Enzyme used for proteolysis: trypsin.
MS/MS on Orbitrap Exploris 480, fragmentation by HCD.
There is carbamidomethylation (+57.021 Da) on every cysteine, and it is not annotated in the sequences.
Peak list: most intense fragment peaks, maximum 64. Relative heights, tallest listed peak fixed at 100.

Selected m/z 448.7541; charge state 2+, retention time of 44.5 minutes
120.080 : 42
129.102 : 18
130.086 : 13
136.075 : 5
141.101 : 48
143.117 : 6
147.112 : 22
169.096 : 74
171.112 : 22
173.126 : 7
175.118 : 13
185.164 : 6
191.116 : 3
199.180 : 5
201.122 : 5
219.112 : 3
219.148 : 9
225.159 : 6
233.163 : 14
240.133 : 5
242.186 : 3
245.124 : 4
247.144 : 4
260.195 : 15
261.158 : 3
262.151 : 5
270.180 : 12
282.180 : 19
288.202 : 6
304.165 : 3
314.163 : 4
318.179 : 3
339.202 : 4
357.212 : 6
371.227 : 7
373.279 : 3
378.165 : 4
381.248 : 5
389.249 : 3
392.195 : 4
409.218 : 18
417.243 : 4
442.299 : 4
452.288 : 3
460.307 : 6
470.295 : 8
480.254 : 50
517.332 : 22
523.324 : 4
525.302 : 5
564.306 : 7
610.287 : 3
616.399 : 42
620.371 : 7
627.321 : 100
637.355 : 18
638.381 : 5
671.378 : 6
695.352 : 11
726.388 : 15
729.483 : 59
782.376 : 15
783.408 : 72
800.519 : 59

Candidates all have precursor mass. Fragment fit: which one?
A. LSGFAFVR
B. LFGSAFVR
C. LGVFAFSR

LGVFAFSR, labeled C. Compare the matched b and y ions: 3 for A, 4 for B and 11 for C.

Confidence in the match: secure, 99%
Fragment matches:
- 120.080: imm(F)
- 143.117: a2
- 171.112: b2
- 175.118: y1
- 242.186: a3
- 245.124: y2-NH3
- 262.151: y2
- 270.180: b3
- 304.165: internal GVF
- 314.163: y5++
- 318.179: internal VFA
- 392.195: y3-NH3
- 409.218: y3
- 417.243: b4
- 480.254: y4
- 610.287: y5-NH3
- 627.321: y5
- 726.388: y6
- 783.408: y7